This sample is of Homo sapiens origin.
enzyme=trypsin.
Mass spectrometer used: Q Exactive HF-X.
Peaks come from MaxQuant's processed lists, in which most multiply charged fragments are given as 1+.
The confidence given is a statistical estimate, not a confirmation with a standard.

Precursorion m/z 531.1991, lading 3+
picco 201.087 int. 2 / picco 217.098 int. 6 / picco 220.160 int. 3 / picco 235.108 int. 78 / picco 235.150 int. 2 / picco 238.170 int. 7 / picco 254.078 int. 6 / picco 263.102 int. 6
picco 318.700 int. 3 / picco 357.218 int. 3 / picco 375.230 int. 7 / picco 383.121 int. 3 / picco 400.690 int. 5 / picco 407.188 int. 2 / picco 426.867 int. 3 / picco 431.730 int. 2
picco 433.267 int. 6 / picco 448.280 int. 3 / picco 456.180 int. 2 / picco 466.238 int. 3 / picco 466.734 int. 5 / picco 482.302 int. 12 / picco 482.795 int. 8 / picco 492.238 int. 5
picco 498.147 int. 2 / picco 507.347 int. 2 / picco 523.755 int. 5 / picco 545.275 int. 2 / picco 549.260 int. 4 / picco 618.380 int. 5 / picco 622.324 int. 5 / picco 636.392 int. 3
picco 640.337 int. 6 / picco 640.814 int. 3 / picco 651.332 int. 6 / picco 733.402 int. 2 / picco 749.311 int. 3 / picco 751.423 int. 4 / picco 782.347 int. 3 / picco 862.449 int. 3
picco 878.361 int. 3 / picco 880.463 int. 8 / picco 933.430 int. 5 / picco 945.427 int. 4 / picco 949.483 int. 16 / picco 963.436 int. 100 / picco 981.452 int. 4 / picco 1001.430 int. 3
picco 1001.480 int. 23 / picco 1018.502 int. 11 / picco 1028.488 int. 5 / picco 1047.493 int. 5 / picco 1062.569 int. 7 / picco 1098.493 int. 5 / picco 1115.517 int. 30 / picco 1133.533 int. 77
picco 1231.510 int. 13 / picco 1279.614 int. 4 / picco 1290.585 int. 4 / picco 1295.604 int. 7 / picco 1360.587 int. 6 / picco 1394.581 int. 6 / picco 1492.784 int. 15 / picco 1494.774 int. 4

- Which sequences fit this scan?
  DFDS(ph)S(ph)EDEK(+4)HSK(+4)
Conf.: 0.99

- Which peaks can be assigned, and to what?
  - 220.160: y2-H2O
- 235.108: a2
- 238.170: y2
- 263.102: b2
- 318.700: y5^2
- 357.218: y3-H2O
- 375.230: y3
- 431.730: y7-H2O^2
- 507.347: y4
- 618.380: y5-H2O
- 636.392: y5
- 733.402: y6-H2O
- 751.423: y6
- 862.449: y7-H2O
- 880.463: y7
- 949.483: y8-H3PO4
- 1231.510: y10-H3PO4

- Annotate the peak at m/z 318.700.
  At m/z 318.700 the ion is y5^2, which denotes the last 5 residues (EKHSK), charge 2+.

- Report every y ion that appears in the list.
  y2, y3, y4, y5, y6 and y7.

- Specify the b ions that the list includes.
  b2.

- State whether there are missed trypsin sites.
  No, none.